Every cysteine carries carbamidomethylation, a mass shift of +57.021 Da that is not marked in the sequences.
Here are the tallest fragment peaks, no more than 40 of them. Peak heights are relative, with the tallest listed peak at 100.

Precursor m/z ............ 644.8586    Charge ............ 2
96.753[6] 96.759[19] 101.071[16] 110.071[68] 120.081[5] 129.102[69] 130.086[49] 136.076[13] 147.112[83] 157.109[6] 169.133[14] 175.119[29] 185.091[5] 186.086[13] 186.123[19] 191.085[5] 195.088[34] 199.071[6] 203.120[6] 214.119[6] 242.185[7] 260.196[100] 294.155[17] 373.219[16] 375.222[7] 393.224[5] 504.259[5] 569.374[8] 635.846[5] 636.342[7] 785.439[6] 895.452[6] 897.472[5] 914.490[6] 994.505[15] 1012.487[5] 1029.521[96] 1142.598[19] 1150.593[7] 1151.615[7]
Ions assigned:
147.112: y1+ +K
260.196: y2+ +L
375.222: y3+ +D
504.259: y4+ +E
569.374: b5+
785.439: b7+ +SE
393.224: b7++
914.490: b8+ +E
1029.521: b9+ +D
1142.598: b10+ +L
129.102: y1-H2O+
130.086: y1-NH3+
242.185: y2-H2O+
897.472: b8-NH3+
1012.487: b9-NH3+
635.846: prec-H2O++
636.342: prec-NH3++
Shortlist: {"RSVILSEEDLK": 0.99}
Mods: none; Chemical formula: C55H97N15O20; Monoisotopic mass: 1287.7034 Da; Share of listed intensity explained: 59%; Bonds covered: 5 of 10; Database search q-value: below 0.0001; Source protein: AB hydrolase-1 domain-containing protein (TRIADDRAFT_64238, B3S705)

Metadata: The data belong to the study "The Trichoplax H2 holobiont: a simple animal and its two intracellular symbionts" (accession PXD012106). Organism of origin: Trichoplax sp. H2. Experimental condition: material: whole animals. Protease: trypsin. Mass spectrometer: Q Exactive. Fragmentation method: HCD.